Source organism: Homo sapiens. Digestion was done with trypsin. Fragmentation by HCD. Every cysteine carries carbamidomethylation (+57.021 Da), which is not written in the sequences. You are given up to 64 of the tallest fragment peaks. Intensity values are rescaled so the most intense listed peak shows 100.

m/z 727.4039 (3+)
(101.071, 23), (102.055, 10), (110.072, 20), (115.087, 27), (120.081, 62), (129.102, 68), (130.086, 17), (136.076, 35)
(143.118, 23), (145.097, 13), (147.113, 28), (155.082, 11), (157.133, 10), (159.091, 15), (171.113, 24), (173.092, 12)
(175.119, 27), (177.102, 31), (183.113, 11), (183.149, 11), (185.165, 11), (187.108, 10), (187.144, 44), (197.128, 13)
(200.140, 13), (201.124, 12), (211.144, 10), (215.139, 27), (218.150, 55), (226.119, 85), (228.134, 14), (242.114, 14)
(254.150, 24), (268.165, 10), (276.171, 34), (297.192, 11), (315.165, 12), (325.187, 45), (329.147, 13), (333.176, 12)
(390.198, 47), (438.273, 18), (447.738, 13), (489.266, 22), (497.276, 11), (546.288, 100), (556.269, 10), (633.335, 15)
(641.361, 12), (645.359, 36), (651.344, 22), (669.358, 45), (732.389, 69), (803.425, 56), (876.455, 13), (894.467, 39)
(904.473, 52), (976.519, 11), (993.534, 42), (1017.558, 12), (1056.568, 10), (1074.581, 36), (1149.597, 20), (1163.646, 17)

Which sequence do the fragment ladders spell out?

The precursor ion at m/z 727.4039 carries charge 3+, so its neutral mass is 2179.190 Da.

The y ladder begins at 19.018 (water plus a proton) and is read from the C-terminus:
y1 147.113: +128.095 = K
y2 218.150: +71.037 = A
y3 333.176: +115.026 = D
y4 390.198: +57.022 = G
y5 489.266: +99.068 = V
y6 546.288: +57.022 = G
y7 645.359: +99.071 = V
y8 732.389: +87.030 = S
y9 803.425: +71.036 = A
y10 904.473: +101.048 = T
y11 1017.558: +113.085 = L/I
y12 1074.581: +57.023 = G
From the last y ion to the whole peptide (MH+): 1105.62 = an unread stretch

b series, read from the N-terminus, starting from a proton (1.007):
b2 171.113: +170.106 = a gap, perhaps A + V, or G + L/I
b3 228.134: +57.021 = G
b4 315.165: +87.031 = S
b? 556.269: +241.104 = an unread stretch
b? 669.358: +113.089 = L/I
b? 894.467: +225.109 = a gap, perhaps P + Q
b? 993.534: +99.067 = V
b? 1163.646: +170.112 = a gap, perhaps A + V, or G + L/I

The complement of y 1074.581 lies 113.09 from b 993.534: L/I

Reading, N- to C-terminus: <gap 170.106>GS<gap 241.104>L<gap 225.109>VLGLTASVGVGDAK (unresolved stretches are given as masses). L is written for L/I.

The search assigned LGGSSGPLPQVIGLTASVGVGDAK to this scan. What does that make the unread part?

Gap 170.106 -> LG (170.106)
Gap 241.104 -> SGP (241.106)
Gap 225.109 -> PQ (225.111)
Whole peptide: calculated 2179.185 Da, measured 2179.190.

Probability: 0.99
Assignments:
147.113	y(1)
218.150	y(2)
333.176	y(3)
390.198	y(4)
489.266	y(5)
546.288	y(6)
645.359	y(7)
732.389	y(8)
803.425	y(9)
904.473	y(10)
1017.558	y(11)
1074.581	y(12)
171.113	b(2)
228.134	b(3)
315.165	b(4)
556.269	b(7)
669.358	b(8)
894.467	b(10)
993.534	b(11)
1163.646	b(13)
129.102	y(1)-H2O
130.086	y(1)-NH3
201.124	y(2)-NH3
1056.568	y(12)-H2O
651.344	b(8)-H2O
876.455	b(10)-H2O
143.118	a(2)
200.140	a(3)
641.361	a(8)
145.097	int TA-CO
155.082	int GP
173.092	int TA
183.149	int PL-CO
187.108	int SV
187.144	int LT-CO
197.128	int LT-H2O
211.144	int PL
215.139	int LT
226.119	int PQ
242.114	int SGP
268.165	int GPL
325.187	int PQV
329.147	int SSGP
438.273	int LPQV
101.071	Imm-Q